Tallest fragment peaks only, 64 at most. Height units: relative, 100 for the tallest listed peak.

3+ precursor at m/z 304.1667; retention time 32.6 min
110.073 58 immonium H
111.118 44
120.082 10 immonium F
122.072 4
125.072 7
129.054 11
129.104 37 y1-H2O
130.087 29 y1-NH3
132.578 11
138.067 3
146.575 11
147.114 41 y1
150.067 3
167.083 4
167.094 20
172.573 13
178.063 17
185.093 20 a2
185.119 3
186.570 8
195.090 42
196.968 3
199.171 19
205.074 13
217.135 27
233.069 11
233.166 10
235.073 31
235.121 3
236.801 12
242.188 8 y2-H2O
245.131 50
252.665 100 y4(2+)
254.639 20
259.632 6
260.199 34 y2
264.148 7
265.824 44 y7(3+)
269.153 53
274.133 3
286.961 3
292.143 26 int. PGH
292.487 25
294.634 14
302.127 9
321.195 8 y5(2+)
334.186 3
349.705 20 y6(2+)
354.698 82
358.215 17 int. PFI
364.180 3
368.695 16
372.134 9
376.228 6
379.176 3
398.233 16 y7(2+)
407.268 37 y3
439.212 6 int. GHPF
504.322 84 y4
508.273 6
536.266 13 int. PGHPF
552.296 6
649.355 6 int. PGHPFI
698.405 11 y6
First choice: N[+0.9840]PGHPFIK (0.99)
Theoretical neutral mass: 909.4709 Da
Error: +8.1 ppm

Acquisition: Species: Homo sapiens. Fragmented using HCD.